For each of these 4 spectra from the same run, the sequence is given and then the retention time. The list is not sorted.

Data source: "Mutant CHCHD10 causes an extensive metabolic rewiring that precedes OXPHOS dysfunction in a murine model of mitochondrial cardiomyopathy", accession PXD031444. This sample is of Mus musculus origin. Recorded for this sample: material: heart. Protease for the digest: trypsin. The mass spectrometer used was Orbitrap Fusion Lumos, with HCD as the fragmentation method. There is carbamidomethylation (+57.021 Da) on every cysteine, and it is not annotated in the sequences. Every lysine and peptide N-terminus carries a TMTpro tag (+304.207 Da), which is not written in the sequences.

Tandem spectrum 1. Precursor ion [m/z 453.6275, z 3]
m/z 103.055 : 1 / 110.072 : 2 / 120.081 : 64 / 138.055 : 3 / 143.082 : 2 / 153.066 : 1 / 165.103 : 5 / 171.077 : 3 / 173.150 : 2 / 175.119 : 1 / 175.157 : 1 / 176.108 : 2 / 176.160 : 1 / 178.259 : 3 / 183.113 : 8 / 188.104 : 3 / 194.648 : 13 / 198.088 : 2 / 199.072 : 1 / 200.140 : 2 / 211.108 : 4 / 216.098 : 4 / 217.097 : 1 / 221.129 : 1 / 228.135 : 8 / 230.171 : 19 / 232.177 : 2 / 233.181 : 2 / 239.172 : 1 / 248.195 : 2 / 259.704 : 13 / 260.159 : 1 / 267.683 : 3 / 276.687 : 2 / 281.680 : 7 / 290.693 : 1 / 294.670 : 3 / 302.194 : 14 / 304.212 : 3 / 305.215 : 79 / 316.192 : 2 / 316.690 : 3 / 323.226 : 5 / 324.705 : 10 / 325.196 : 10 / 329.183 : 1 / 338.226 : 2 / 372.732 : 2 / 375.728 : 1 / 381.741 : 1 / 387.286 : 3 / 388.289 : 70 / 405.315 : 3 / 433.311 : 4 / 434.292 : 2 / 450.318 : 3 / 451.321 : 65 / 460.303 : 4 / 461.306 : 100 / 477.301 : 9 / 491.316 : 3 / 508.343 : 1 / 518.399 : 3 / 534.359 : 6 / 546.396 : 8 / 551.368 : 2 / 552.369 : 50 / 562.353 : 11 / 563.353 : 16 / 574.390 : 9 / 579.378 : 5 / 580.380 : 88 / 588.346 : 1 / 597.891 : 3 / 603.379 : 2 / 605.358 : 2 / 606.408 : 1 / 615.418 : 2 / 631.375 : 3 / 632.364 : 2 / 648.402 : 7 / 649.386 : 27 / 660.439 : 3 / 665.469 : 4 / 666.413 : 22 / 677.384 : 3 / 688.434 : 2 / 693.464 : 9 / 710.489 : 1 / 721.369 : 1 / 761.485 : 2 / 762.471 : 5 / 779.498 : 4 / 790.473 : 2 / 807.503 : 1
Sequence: GVTSILPVLR (0.90)
Fragment assignments: 175.119 (y1), 710.489 (y6), 461.306 (b2), 562.353 (b3), 649.386 (b4), 762.471 (b5), 580.380 (y5-NH3), 290.693 (y5-NH3 2+), 693.464 (y6-NH3), 631.375 (b4-H2O), 433.311 (a2), 534.359 (a3), 305.215 (intact tag)
RT (min): 28.8

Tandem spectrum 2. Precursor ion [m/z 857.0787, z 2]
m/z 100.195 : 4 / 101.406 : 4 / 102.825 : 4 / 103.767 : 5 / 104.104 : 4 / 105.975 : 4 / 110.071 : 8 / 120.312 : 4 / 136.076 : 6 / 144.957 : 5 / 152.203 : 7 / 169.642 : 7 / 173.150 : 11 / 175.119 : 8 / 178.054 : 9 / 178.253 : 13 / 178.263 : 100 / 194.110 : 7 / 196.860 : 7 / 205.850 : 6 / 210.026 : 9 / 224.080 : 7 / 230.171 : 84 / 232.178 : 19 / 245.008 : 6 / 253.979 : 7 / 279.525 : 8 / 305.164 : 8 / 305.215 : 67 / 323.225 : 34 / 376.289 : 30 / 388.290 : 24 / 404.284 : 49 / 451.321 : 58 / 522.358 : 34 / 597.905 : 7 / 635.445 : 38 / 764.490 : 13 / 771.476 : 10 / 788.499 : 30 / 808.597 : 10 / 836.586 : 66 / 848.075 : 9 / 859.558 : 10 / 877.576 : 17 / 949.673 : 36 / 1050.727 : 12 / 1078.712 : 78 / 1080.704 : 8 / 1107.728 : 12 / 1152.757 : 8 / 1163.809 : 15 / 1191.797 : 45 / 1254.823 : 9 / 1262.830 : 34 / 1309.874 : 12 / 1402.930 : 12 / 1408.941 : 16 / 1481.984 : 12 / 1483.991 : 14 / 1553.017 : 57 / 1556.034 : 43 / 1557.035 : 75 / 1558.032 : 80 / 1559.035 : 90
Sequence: VKLELAK (0.99)
Fragment assignments: 451.321 (y1), 522.358 (y2), 635.445 (y3), 764.490 (y4), 877.576 (y5), 1309.874 (y6), 404.284 (b1), 836.586 (b2), 949.673 (b3), 1078.712 (b4), 1191.797 (b5), 1262.830 (b6), 859.558 (y5-H2O), 376.289 (a1), 808.597 (a2), 1163.809 (a5), 848.075 (p-H2O 2+), 305.215 (intact tag)
RT (min): 54.3

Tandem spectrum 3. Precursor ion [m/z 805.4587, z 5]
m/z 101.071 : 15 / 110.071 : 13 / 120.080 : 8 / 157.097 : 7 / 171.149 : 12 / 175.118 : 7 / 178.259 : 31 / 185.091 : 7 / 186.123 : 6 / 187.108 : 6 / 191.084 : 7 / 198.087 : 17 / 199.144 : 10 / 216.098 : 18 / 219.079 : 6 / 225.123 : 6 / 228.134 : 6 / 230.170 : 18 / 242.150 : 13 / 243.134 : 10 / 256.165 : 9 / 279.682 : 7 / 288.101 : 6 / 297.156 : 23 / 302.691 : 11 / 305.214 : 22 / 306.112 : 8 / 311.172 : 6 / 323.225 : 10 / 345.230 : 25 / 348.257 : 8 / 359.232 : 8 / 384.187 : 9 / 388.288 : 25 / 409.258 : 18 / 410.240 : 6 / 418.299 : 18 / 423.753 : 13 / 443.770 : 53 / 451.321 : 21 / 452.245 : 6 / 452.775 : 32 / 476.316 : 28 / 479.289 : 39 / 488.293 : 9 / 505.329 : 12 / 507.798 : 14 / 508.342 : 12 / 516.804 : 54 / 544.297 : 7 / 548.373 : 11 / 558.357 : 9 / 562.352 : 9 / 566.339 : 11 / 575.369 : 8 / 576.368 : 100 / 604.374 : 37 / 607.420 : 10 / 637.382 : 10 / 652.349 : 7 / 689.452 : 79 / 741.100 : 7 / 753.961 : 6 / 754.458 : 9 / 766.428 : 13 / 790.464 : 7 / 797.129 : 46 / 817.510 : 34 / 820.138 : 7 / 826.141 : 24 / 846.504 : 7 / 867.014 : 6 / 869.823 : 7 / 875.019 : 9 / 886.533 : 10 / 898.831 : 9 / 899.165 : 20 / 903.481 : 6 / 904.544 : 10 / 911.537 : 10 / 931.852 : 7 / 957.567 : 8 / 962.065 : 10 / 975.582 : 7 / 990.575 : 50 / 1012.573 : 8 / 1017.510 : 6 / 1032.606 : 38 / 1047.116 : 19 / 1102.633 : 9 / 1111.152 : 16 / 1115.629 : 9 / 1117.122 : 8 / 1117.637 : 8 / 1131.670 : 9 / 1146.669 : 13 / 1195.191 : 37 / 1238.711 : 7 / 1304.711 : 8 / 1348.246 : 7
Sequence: ISALQSAGVVVSMSPAQLGTTIYKEFEKR (0.99)
Fragment assignments: 175.118 (y1), 607.420 (y2), 1012.573 (y5), 911.537 (y9 2+), 962.065 (y10 2+), 990.575 (y11 2+), 1047.116 (y12 2+), 1111.152 (y13 2+), 741.100 (y13 3+), 1146.669 (y14 2+), 1195.191 (y15 2+), 797.129 (y15 3+), 1238.711 (y16 2+), 826.141 (y16 3+), 869.823 (y17 3+), 898.831 (y18 3+), 931.852 (y19 3+), 418.299 (b1), 505.329 (b2), 576.368 (b3), 689.452 (b4), 817.510 (b5), 904.544 (b6), 975.582 (b7), 1032.606 (b8), 1131.670 (b9), 1102.633 (y13-NH3 2+), 558.357 (b3-H2O), 886.533 (b6-H2O), 957.567 (b7-H2O), 548.373 (a3), 157.097 (internal GV), 171.149 (internal VV-CO), 185.091 (internal SP), 187.108 (internal VS), 191.084 (internal SM-CO), 198.087 (internal QS-H2O), 199.144 (internal VV), 216.098 (internal QS), 219.079 (internal SM), 228.134 (internal AGV), 242.150 (internal LQ), 256.165 (internal GVV), 288.101 (internal SMS-H2O), 297.156 (internal PAQ), 306.112 (internal SMS), 384.187 (internal SPAQ), 410.240 (internal PAQL), 562.352 (internal KE), 101.071 (imm Q), 120.080 (imm F), 305.214 (intact tag), 899.165 (y18 3+ isotope)
RT (min): 113.6

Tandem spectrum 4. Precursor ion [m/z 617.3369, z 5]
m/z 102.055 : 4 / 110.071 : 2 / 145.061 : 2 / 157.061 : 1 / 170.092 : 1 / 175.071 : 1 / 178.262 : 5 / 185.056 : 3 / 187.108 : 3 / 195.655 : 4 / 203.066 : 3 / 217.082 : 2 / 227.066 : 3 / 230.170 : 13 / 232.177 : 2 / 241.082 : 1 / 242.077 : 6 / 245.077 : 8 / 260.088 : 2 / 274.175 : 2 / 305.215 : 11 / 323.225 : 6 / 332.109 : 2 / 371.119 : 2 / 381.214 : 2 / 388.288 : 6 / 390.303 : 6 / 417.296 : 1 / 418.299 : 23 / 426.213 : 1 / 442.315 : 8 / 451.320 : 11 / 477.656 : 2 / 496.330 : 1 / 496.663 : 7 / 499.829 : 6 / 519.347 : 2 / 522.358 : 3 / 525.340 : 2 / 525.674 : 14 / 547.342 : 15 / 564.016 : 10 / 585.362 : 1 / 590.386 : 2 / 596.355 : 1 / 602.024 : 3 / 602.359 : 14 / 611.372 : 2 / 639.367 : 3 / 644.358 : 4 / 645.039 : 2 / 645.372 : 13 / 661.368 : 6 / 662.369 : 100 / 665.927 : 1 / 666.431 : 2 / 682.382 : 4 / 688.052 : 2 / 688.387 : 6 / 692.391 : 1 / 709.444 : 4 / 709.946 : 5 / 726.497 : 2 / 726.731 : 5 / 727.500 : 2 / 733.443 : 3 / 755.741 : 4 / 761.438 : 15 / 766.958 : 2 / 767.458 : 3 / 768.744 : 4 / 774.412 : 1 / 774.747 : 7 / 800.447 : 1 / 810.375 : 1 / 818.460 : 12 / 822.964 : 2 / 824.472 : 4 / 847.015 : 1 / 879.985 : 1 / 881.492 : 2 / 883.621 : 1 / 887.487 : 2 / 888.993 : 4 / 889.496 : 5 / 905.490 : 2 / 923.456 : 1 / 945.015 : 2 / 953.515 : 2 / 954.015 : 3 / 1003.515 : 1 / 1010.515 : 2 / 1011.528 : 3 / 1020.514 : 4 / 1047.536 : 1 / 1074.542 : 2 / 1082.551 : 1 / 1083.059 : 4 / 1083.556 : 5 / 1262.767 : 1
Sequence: IEDVGSDEEDDSGKDKK (0.99)
Fragment assignments: 451.320 (y1), 883.621 (y2), 442.315 (y2 2+), 499.829 (y3 2+), 477.656 (y4 3+), 496.663 (y5 3+), 525.674 (y6 3+), 564.016 (y7 3+), 602.359 (y8 3+), 645.372 (y9 3+), 688.387 (y10 3+), 726.731 (y11 3+), 755.741 (y12 3+), 774.747 (y13 3+), 418.299 (b1), 547.342 (b2), 662.369 (b3), 761.438 (b4), 818.460 (b5), 905.490 (b6), 1020.514 (b7), 644.358 (b3-H2O), 800.447 (b5-H2O), 887.487 (b6-H2O), 390.303 (a1), 519.347 (a2), 733.443 (a4), 145.061 (internal GS), 175.071 (internal SD-CO), 185.056 (internal SD-H2O), 203.066 (internal SD), 217.082 (internal ED-CO), 227.066 (internal ED-H2O), 242.077 (internal GSD-H2O), 245.077 (internal ED), 260.088 (internal GSD), 332.109 (internal SDE), 692.391 (internal DSGK), 102.055 (imm E), 305.215 (intact tag)
RT (min): 37.6